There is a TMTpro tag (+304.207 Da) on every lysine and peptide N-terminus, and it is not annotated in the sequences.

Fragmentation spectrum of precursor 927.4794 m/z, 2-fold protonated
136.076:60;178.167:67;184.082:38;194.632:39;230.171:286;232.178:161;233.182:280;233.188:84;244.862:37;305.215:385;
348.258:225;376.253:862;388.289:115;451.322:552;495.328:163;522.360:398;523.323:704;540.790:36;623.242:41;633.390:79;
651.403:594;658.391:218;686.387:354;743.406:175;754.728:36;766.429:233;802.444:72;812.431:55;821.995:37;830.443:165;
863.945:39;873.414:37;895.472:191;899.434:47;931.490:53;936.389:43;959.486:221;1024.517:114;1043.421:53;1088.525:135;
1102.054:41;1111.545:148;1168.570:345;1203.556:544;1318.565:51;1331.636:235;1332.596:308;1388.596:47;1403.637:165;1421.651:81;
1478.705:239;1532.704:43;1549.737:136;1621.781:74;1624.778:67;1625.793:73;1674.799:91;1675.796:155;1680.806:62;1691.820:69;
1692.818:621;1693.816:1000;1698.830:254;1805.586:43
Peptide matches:
  AFYGSEEDEAK: 0.99
Chemical formula: C70[13C]14H126N14[15N]4O28 | Calculated mass: 1852.9340 Da | Mass error: +5.5 ppm | Intensity explained: 65% | Bond coverage: 10 of 10 | Protein match: AP-3 complex subunit beta-2 (Ap3b2, Q9JME5) | Residues: 268-278 | Organism: Mus musculus | Order not shown by the fragments: none
Fragment assignments:
ion	m/z
Y immonium	136.08
intact tag	305.22
a1	348.26
b1	376.25
y1	451.32
a2	495.33
y2	522.36
b2	523.32
y3-H2O	633.39
y3	651.40
a3	658.39
b3	686.39
b4	743.41
y4	766.43
a5	802.44
b5-H2O	812.43
b5	830.44
y5	895.47
a6	931.49
b6	959.49
y6	1024.52
b7	1088.53
y7	1111.55
y8	1168.57
b8	1203.56
y9	1331.64
b9	1332.60
b10	1403.64
y10	1478.71

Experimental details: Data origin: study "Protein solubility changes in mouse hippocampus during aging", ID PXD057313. Sample source (organism): Mus musculus. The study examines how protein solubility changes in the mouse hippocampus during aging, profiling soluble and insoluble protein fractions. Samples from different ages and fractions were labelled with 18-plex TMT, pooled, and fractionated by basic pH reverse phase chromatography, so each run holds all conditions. Sample conditions: run type: fraction series; material: hippocampus; fraction: 34. The enzyme used for digestion was trypsin. Acquired on Orbitrap Exploris 480 with HCD.